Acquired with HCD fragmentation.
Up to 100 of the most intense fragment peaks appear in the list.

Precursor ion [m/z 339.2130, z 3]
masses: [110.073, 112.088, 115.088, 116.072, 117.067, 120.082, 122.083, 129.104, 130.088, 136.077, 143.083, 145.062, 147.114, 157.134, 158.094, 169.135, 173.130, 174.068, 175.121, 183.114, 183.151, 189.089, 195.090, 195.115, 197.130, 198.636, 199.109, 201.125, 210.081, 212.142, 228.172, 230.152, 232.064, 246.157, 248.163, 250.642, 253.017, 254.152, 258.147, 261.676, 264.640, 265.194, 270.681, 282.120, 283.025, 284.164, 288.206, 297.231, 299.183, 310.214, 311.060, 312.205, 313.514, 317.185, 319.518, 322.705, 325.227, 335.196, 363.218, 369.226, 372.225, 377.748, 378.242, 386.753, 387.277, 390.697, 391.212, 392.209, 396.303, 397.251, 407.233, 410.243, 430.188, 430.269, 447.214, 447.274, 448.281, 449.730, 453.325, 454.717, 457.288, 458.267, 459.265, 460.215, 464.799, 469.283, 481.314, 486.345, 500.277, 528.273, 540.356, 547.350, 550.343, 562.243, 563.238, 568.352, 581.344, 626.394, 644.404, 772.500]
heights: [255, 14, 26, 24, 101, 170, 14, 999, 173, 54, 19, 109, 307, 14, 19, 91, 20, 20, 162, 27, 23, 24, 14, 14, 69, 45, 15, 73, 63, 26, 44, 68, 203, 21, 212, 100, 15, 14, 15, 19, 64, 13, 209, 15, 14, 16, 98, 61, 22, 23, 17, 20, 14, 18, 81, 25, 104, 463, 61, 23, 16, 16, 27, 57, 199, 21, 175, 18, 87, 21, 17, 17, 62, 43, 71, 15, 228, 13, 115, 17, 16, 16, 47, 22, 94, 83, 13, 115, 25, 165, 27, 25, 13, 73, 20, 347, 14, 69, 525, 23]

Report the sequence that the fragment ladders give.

For precursor m/z 339.2130 and charge 3+: neutral mass 1014.617 Da.

Here is the y series, read from the C-terminus and starting from water plus a proton (19.018):
y1 147.114: +128.096 = K
y2 248.163: +101.049 = T
y3 335.196: +87.033 = S
y4 448.281: +113.085 = L/I
y5 547.350: +99.069 = V
y6 644.404: +97.054 = P
y7 772.500: +128.096 = K
From the final y ion to the whole peptide (MH+): 243.12 = tentatively D + K, or R + S, order unknown

From a start of one proton (1.007), the b ions read from the N-terminal end:
b2 145.062: +144.055 = tentatively G + S, order unknown
b4 372.225: +227.163 = tentatively K + V, order unknown
b5 469.283: +97.058 = P
b6 568.352: +99.069 = V

Given the precursor mass, the b ion at 145.062 and the y ion at 772.500 break bonds that are 99.07 apart: V

So far the sequence reads <144.055>VKPVLSTK, with masses in place of the unread parts. L stands for leucine or isoleucine, which have the same mass.

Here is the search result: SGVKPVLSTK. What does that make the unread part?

SG accounts for the 144.055 gap (calc. 144.053).
Whole peptide: calculated 1014.607 Da, measured 1014.617.

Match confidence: 0.99
Peak identities: y1 (147.114) | y2 (248.163) | y3 (335.196) | y4 (448.281) | y5 (547.350) | y6 (644.404) | y6++ (322.705) | y7 (772.500) | y7++ (386.753) | y9++ (464.799) | b2 (145.062) | b4 (372.225) | b5 (469.283) | b6 (568.352) | y1-H2O (129.104) | y1-NH3 (130.088) | y2-H2O (230.152) | y2-NH3++ (116.072) | y3-H2O (317.185) | y4-H2O (430.269) | y6-H2O (626.394) | y7-H2O++ (377.748) | y7-NH3++ (378.242) | b6-H2O (550.343) | a2 (117.067) | a6 (540.356) | PVL internal (310.214) | VKP internal (325.227) | PVLS internal (397.251)